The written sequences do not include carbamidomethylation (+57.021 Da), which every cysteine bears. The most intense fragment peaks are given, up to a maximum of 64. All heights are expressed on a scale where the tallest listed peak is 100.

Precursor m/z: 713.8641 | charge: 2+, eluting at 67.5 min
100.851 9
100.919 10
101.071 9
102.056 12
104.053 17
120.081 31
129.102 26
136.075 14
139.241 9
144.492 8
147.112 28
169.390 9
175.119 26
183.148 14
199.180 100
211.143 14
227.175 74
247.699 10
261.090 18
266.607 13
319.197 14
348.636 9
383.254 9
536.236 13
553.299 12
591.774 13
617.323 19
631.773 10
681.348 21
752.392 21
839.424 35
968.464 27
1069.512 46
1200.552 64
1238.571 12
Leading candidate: LIMTESAGASFATK
Conf.: 99%
Modifications: none
Molecular formula: C62H103N15O21S
Monoisotopic mass: 1425.7174 Da
Explained intensity: 70%
Bond coverage: 9 of 13
Order not fixed by the main ion series: G8-A9, S10-F11, A12-T13
Matched peaks:
100.851 9 unknown
100.919 10 unknown
101.071 9 unknown
102.056 12 imm. E
104.053 17 imm. M
120.081 31 imm. F
129.102 26 y1-H2O
136.075 14 unknown
139.241 9 unknown
144.492 8 unknown
147.112 28 y1
169.390 9 unknown
175.119 26 unknown
183.148 14 unknown
199.180 100 a2
211.143 14 unknown
227.175 74 b2
247.699 10 unknown
261.090 18 unknown
266.607 13 unknown
319.197 14 y3
348.636 9 unknown
383.254 9 unknown
536.236 13 unknown
553.299 12 y5
591.774 13 y12-H2O++
617.323 19 unknown
631.773 10 unknown
681.348 21 y7
752.392 21 y8
839.424 35 y9
968.464 27 y10
1069.512 46 y11
1200.552 64 y12
1238.571 12 unknown

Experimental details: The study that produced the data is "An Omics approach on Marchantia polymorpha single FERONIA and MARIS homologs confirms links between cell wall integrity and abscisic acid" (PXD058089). Sample organism: Marchantia polymorpha. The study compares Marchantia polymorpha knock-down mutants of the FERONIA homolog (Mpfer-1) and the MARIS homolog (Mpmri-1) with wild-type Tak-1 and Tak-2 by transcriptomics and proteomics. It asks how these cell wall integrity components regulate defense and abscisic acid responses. Recorded for this sample: run type: fraction series; material: thallus with rhizoids; pooled conditions: Tak-1, Tak-2, Mpfer-1, Mpmri-1; extract: strong cation exchange fractionation; fraction: SCX fraction 6. The peptides result from digestion with trypsin. Tandem mass spectra were obtained on Q Exactive Plus by means of HCD fragmentation.